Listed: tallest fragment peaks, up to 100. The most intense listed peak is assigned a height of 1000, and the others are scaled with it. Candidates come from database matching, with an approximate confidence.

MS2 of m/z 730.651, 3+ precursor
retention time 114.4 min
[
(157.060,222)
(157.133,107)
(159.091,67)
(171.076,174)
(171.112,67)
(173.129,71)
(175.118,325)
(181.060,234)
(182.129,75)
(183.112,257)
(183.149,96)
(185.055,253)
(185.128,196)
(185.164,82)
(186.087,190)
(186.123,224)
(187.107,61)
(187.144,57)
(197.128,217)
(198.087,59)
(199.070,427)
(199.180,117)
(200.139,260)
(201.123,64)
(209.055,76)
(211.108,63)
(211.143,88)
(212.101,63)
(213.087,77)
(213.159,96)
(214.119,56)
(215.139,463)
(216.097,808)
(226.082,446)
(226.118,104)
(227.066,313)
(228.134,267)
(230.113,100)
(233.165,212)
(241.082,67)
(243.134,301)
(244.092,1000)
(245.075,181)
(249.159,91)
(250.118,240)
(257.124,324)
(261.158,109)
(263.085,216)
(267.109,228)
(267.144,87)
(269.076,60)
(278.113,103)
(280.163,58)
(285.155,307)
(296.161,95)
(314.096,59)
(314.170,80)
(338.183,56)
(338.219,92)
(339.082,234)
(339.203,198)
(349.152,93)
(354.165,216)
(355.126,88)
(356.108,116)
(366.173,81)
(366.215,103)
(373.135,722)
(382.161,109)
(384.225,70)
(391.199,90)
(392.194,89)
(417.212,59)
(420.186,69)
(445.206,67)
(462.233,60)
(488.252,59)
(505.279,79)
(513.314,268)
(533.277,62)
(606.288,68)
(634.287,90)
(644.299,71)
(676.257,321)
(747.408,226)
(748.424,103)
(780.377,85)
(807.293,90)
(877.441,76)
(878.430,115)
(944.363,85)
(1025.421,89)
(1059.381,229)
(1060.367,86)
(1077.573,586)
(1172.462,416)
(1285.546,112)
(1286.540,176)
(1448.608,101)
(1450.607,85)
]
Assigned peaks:
ion	m/z
y2	263.085
y5	676.257
y6	807.293
y7	944.363
y8	1059.381
y9	1172.462
y10	1285.546
y11	1448.608
b2	244.092
b3	373.135
y2-H2O	245.075
b2-H2O	226.082
b2-NH3	227.066
b3-H2O	355.126
b3-NH3	356.108
a2	216.097
internal-AAN	257.124
internal-ELA-H2O	296.161
internal-ELA	314.170
internal-LDH	366.173
internal-NYL	391.199
internal-AANY	420.186
internal-ANYL	462.233
y10 M+1	1286.540
Possible sequences:
1. NEELAANYLLDHMHEFDE - confident
Mods: none; Molecular formula: C95H136N24O34S; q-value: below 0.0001; Observed mass: 2188.931 Da; Order taken from the database: N1-E2, L4-N7, H14-F16, D17-E18

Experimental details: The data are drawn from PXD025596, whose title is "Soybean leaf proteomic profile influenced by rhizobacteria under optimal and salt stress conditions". Organism(s): Glycine max. Experimental condition: material: leaf; setting: growth chamber, vermiculite; time: 28 days after planting. Proteolytic enzyme: trypsin. Mass spectrometer: Q Exactive HF.